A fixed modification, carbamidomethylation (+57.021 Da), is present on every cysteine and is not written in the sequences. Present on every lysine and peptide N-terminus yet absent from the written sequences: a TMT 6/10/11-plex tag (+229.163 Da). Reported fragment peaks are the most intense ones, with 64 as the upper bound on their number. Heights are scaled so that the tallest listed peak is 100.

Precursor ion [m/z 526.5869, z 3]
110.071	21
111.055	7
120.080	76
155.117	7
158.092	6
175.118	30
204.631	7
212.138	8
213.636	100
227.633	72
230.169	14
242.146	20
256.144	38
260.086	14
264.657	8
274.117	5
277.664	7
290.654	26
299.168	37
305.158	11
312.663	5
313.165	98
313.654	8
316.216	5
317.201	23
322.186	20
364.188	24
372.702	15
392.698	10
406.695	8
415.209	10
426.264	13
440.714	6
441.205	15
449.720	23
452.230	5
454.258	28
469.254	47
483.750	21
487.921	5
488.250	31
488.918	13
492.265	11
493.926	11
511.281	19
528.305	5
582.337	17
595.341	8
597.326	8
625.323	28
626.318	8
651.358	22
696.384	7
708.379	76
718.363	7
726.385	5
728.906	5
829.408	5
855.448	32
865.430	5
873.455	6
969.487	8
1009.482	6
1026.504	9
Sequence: SHGNFGS[+79.9663]IFFR
Conf.: almost certain
Modified residues: phosphorylation on S7
Elemental formula: C67[13C]4H102N18[15N]O20P
Theoretical neutral mass: 1576.7391 Da
Bonds covered: 9 of 10
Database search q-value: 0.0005
Protein's organism: Danio rerio
Neutral mass: 1576.739 Da
Order not fixed by the main ion series: F5-G6
Interpreted peaks:
110.071	21 immonium H
111.055	7 unassigned
120.080	76 immonium F
155.117	7 unassigned
158.092	6 y1-17
175.118	30 y1
204.631	7 unassigned
212.138	8 unassigned
213.636	100 unassigned
227.633	72 b2^2+
230.169	14 whole tag
242.146	20 unassigned
256.144	38 b3^2+
260.086	14 unassigned
264.657	8 unassigned
274.117	5 unassigned
277.664	7 unassigned
290.654	26 unassigned
299.168	37 unassigned
305.158	11 y2-17
312.663	5 unassigned
313.165	98 b4^2+
313.654	8 unassigned
316.216	5 unassigned
317.201	23 b1
322.186	20 y2
364.188	24 unassigned
372.702	15 unassigned
392.698	10 unassigned
406.695	8 b6-17^2+
415.209	10 b6^2+
426.264	13 a2
440.714	6 unassigned
441.205	15 unassigned
449.720	23 b7-98^2+
452.230	5 y3-17
454.258	28 b2
469.254	47 y3
483.750	21 unassigned
487.921	5 unassigned
488.250	31 unassigned
488.918	13 unassigned
492.265	11 unassigned
493.926	11 p-98^3+
511.281	19 b3
528.305	5 unassigned
582.337	17 y4
595.341	8 unassigned
597.326	8 a4
625.323	28 b4
626.318	8 unassigned
651.358	22 y5-98
696.384	7 unassigned
708.379	76 y6-98
718.363	7 unassigned
726.385	5 unassigned
728.906	5 unassigned
829.408	5 b6
855.448	32 y7-98
865.430	5 unassigned
873.455	6 unassigned
969.487	8 y8-98
1009.482	6 unassigned
1026.504	9 y9-98

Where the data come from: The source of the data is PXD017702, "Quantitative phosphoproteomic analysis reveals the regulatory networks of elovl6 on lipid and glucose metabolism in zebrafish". Sample origin: Danio rerio. Experimental condition: material: liver; extract: IMAC phosphopeptide enrichment; tmt mix: wild type and elovl6 knockout livers. The protein sample was treated with trypsin for digestion. The fragmentation method was HCD, and the measurements were made on Q Exactive Plus.